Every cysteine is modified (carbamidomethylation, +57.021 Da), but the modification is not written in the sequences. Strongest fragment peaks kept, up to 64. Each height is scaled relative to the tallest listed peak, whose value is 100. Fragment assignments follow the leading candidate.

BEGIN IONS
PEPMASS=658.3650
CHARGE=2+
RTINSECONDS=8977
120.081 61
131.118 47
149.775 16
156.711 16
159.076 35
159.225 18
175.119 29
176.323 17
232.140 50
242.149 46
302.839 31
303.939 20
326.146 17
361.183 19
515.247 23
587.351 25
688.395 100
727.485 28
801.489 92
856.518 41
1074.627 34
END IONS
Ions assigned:
ion	m/z
y1 +R	175.12
y2 +G	232.14
y3 +E	361.18
y5 +LL	587.35
y6 +T	688.40
y7 +L	801.49
b2 +TG	159.08
b5 +ENL	515.25
Call: TGENLLTLLEGR - confident
Mods: none | Formula: C56H98N16O20 | Calculated monoisotopic mass: 1314.7143 Da | Precursor mass error: +0.8 ppm | Explained intensity: 49% | Cleavages seen: 7 of 11 | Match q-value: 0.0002 | Protein match: Small ribosomal subunit protein uS4 (rpsD, B4F1K8) | Location: 86-97 | Taxon: Proteus mirabilis | Precursor neutral mass: 1314.715 Da | Residues the ladder does not order: T1-G2, E3-L5

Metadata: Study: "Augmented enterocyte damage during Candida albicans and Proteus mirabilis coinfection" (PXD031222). The study's record names Candida albicans and Proteus mirabilis HI4320. Conditions of this sample: strain: HI4320; medium: KBM cell culture medium; treatment: none (unconditioned medium); time: 5 h. Enzyme: trypsin. Measured on Q Exactive HF.